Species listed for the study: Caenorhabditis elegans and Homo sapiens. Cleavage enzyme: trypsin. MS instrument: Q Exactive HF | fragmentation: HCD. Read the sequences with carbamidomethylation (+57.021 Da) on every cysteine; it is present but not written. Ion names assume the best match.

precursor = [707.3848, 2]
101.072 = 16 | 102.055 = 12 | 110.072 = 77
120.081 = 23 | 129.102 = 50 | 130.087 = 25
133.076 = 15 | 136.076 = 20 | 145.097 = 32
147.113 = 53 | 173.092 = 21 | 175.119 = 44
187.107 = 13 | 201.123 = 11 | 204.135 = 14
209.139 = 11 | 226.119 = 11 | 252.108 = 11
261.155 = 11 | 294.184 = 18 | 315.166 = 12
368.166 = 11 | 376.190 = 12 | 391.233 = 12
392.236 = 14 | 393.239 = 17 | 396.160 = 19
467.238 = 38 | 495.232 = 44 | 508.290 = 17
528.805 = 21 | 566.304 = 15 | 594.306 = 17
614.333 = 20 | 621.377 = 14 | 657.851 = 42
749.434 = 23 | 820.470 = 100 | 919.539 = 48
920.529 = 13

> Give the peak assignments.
[(101.07, "immonium Q"), (110.07, "immonium H"), (136.08, "immonium Y"), (175.12, "y1"), (187.11, "b2"), (226.12, "b3-H2O"), (252.11, "internal GGH"), (467.24, "a6"), (495.23, "b6"), (508.29, "y4"), (528.81, "y9++"), (566.30, "a7"), (594.31, "b7"), (614.33, "y12++"), (621.38, "y5"), (657.85, "y13++"), (749.43, "y6"), (820.47, "y7"), (919.54, "y8")]

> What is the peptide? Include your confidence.
- VSGGGHVAQIYAVR (confidence 0.99)

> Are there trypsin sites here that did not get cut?
No, none.

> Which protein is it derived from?
Small ribosomal subunit protein uS9 (rps-16, Q22054, Caenorhabditis elegans), residues 70 to 83.

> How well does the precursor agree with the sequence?
The error is +1.8 ppm, given a calculated m/z of 707.3835.